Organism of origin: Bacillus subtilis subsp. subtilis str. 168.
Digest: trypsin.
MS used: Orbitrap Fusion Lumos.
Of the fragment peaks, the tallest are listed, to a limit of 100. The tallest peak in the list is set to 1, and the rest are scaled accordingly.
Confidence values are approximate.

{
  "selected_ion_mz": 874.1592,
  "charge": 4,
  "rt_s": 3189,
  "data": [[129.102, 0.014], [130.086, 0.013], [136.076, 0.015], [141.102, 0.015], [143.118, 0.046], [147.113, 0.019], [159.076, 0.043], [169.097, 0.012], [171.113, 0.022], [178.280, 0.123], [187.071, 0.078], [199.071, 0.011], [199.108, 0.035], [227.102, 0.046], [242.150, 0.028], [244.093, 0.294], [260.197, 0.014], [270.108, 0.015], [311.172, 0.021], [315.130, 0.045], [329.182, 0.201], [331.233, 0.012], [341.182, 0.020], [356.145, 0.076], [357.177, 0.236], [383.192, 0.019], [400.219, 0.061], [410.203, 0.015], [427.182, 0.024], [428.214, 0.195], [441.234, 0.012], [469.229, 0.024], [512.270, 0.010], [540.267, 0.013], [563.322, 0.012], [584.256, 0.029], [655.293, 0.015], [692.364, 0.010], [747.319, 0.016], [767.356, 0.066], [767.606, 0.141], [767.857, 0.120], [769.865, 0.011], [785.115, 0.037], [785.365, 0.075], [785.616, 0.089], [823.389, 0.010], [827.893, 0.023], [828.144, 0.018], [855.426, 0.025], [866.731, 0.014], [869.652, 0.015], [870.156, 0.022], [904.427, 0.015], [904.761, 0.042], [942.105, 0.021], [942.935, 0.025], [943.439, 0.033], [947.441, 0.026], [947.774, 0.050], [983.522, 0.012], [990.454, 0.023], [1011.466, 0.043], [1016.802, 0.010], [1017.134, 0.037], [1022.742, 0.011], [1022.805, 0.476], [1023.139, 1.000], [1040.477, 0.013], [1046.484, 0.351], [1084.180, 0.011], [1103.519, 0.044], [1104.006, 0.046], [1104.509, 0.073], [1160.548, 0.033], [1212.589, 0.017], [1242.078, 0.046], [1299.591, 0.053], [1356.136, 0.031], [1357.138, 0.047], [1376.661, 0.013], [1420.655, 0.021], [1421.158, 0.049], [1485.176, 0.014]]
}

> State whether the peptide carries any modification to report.
None to report.

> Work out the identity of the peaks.
129.102 y1-H2O, 130.086 y1-NH3, 136.076 imm. Y, 141.102 int AP-CO, 143.118 int GI-CO, 147.113 y1, 159.076 a2, 169.097 int AP, 171.113 int GI, 187.071 b2, 199.108 int PE-CO, 227.102 int PE, 242.150 int AGI, 244.093 b3, 260.197 y2, 329.182 a4, 331.233 y3, 356.145 int PEE, 357.177 b4, 400.219 a5, 410.203 b5-H2O, 427.182 int APEE, 428.214 b5, 469.229 int PEEI, 563.322 y5, 584.256 int PEEID, 692.364 y6, 747.319 int PEEIDY, 769.865 y12 2+, 855.426 y7, 866.731 y22 3+, 869.652 p-H2O 4+, 904.427 y23 3+, 904.761 y23 3+ 13C, 942.935 y16 2+, 943.439 y16 2+ 13C, 947.441 y24 3+, 947.774 y24 3+ 13C, 983.522 y8, 990.454 y25 3+, 1011.466 b10, 1022.805 y26 3+, 1023.139 y26 3+ 13C, 1046.484 y27 3+, 1084.180 y28 3+, 1104.006 y19 2+, 1104.509 y19 2+ 13C, 1160.548 y20 2+, 1212.589 y10, 1242.078 y21 2+, 1299.591 y22 2+, 1356.136 y23 2+, 1420.655 y24 2+, 1421.158 y24 2+ 13C, 1485.176 y25 2+

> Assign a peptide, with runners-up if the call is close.
DAGIAPEEIDYINAHGTSTYYNDKYETMAIK - 99%

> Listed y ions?
y1, y2, y3, y5, y6, y7, y8, y10, y12, y16, y19, y20, y21, y22, y23, y24, y25, y26, y27 and y28.

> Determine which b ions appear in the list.
b2, b3, b4, b5 and b10.